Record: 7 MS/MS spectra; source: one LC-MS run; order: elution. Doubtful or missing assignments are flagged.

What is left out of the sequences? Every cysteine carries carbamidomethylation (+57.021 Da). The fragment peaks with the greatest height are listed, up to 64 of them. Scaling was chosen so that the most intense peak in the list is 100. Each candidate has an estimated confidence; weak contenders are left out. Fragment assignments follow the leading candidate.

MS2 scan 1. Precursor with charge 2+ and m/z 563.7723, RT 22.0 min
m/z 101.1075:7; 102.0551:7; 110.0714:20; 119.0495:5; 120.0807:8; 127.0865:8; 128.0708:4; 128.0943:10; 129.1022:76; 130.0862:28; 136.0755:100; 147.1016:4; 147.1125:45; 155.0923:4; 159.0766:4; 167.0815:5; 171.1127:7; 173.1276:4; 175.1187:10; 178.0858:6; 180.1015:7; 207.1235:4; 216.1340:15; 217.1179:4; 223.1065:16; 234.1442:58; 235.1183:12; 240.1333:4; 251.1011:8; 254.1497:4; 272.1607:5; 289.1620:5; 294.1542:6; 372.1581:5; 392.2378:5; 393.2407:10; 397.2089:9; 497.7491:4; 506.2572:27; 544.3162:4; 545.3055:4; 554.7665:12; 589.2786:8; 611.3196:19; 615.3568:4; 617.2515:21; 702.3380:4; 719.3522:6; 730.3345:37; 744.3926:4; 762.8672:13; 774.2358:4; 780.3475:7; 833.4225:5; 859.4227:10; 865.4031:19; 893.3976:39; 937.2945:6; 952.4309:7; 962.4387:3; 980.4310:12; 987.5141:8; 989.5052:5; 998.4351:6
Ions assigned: y1 +K = 147.1125; y2 +S = 234.1442; y3 +Y = 397.2089; y8^2 = 506.2572; b5 = 617.2515; b6 +L = 730.3345; b7 +Y = 893.3976; b8 +S = 980.4310; y1-H2O = 129.1022; y1-NH3 = 130.0862; y2-H2O = 216.1340; y2-NH3 = 217.1179; y8-NH3^2 = 497.7491; a6 = 702.3380; a7 = 865.4031; a8 = 952.4309; precursor-H2O^2 = 554.7665; YS-CO internal = 223.1065; YS internal = 251.1011; imm(K) = 101.1075; imm(E) = 102.0551; imm(Y) = 136.0755
Call: DRESELYSK (0.85)
Formula: C47H75N13O19
Theoretical neutral mass: 1125.5302 Da
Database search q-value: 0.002
Protein's organism: Marchantia polymorpha
Measured neutral mass: 1125.530 Da
Order not shown by the fragments: R2-E5

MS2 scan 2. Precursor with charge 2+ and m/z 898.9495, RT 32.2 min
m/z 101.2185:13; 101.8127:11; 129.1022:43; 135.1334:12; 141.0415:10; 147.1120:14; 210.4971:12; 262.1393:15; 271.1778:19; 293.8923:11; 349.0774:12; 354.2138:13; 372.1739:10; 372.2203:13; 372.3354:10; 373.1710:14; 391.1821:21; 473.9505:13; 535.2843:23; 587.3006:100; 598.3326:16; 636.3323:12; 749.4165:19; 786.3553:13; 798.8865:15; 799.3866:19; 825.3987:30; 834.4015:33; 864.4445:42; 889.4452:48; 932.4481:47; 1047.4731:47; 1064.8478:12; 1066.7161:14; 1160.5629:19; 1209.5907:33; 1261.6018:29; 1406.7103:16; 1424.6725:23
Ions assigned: -
Call: unidentified
Measured neutral mass: 1795.884 Da

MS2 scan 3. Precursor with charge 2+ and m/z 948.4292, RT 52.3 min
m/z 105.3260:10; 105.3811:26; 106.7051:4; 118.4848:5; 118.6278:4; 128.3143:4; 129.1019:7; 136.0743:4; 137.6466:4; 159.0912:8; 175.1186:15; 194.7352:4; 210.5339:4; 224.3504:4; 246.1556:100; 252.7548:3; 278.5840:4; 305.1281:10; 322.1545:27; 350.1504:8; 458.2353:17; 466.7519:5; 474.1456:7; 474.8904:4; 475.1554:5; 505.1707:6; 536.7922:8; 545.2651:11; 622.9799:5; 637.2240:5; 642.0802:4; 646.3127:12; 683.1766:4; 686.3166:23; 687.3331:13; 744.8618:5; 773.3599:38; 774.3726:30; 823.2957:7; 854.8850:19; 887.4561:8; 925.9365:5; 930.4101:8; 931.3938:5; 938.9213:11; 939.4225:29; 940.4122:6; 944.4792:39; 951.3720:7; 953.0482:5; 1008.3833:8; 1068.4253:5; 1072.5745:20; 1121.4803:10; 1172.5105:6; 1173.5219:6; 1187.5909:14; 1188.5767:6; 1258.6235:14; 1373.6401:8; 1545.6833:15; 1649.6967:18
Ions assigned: -
Call: not identified
Measured neutral mass: 1894.844 Da

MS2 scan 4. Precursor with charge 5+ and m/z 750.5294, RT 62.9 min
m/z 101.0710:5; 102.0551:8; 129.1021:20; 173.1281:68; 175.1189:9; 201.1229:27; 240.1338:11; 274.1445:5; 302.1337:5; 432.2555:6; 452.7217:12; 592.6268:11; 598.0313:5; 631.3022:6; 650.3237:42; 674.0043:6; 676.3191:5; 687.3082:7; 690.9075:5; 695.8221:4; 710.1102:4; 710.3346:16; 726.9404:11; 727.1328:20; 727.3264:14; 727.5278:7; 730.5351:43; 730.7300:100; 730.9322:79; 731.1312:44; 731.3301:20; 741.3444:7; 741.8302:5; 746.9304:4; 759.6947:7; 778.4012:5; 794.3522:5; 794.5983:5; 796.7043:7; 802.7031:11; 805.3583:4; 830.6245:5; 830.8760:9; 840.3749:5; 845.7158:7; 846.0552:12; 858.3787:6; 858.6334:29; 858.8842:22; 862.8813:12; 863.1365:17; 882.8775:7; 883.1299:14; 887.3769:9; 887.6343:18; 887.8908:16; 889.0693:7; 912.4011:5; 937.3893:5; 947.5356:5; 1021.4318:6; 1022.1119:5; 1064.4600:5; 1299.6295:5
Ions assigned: -
Call: none found
Measured neutral mass: 3747.611 Da

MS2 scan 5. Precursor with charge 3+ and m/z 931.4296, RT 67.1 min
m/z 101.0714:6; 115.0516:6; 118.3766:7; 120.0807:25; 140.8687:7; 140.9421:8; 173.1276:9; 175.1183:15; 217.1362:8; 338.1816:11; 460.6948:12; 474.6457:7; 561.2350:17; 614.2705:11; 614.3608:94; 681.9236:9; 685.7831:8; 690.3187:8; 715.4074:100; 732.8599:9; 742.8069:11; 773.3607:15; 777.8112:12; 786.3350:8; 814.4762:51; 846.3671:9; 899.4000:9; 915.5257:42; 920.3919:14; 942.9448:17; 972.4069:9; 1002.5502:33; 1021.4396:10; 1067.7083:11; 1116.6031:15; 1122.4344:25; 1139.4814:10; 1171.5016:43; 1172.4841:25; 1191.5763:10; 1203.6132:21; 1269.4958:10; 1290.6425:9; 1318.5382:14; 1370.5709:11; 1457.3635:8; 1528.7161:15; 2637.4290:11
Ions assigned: y1 +R = 175.1183; y5 = 614.3608; y6 +T = 715.4074; y7 +V = 814.4762; y8 +T = 915.5257; y9 +S = 1002.5502; y10 +N = 1116.6031; y11 +S = 1203.6132; y12 +S = 1290.6425; b10 = 1139.4814; b7-NH3 = 773.3607; b8-NH3 = 920.3919; b8-NH3^2 = 460.6948; b10-NH3 = 1122.4344; b10-H2O^2 = 561.2350; b11-NH3 = 1269.4958; b12-NH3 = 1370.5709; b12-NH3^2 = 685.7831; b13-H2O^2 = 742.8069; b14-H2O^2 = 786.3350; a1 = 101.0714; imm(F) = 120.0807
Call: QPAHENLM(ox)SDFTDSSNSTVTPTQLR (0.90)
Formula: C115H182N34O45S
Theoretical neutral mass: 2791.2719 Da
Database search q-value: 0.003
Measured neutral mass: 2791.267 Da
Order not shown by the fragments: Q1-D10, F11-D13, P21-L24

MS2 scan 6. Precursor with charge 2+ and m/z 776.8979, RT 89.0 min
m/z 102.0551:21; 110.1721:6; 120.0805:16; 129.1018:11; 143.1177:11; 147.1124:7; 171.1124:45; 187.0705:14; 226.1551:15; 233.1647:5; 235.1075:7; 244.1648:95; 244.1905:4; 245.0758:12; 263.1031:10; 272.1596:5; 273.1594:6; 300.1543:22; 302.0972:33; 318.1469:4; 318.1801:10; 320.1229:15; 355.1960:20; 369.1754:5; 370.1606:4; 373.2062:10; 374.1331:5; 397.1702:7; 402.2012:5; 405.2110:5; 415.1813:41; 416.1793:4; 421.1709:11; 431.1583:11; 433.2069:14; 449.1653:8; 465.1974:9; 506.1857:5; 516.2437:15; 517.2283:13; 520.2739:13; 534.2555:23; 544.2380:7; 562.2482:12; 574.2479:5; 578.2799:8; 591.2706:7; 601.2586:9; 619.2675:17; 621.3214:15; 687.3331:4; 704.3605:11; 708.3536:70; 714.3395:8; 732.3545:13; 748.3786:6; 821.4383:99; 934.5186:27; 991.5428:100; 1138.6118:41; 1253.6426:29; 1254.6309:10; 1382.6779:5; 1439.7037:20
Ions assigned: -
Call: unknown
Measured neutral mass: 1551.781 Da

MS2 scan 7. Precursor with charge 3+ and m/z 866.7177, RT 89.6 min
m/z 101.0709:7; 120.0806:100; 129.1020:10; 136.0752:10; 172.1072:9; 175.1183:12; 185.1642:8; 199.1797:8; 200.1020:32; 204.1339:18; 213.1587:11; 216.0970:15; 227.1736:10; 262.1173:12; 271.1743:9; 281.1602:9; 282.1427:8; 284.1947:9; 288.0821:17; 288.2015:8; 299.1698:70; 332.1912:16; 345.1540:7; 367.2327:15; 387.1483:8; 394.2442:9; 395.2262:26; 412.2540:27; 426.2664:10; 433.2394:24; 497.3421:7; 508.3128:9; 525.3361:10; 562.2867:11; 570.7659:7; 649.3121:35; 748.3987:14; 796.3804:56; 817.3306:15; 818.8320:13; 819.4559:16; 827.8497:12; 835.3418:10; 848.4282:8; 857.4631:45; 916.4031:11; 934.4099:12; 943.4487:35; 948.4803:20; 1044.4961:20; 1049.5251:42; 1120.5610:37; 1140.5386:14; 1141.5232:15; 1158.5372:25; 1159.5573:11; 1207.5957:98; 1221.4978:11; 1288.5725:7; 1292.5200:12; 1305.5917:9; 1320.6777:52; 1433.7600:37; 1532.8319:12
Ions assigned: -
Call: not identified
Measured neutral mass: 2597.131 Da
A peptide near this m/z would explain some peaks: QAVLLSATEASEMILR/2 at m/z 866.47, with y1 = 175.1183; b2 = 200.1020; y2 = 288.2015; b3 = 299.1698; b4 = 412.2540; b5 = 525.3361; y6 = 748.3987; y8 = 948.4803; y9 = 1049.5251; y10 = 1120.5610; y11 = 1207.5957; y12 = 1320.6777; y13 = 1433.7600; y14 = 1532.8319

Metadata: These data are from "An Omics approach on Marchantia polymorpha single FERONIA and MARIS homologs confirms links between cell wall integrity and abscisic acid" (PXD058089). The biological material was derived from Marchantia polymorpha. Experimental condition: run type: fraction series; material: thallus with rhizoids; pooled conditions: Tak-1, Tak-2, Mpfer-1, Mpmri-1; extract: strong cation exchange fractionation; fraction: SCX fraction 7. Enzyme used for proteolysis: trypsin. Peptides were fragmented with HCD and the spectra were recorded on Q Exactive Plus.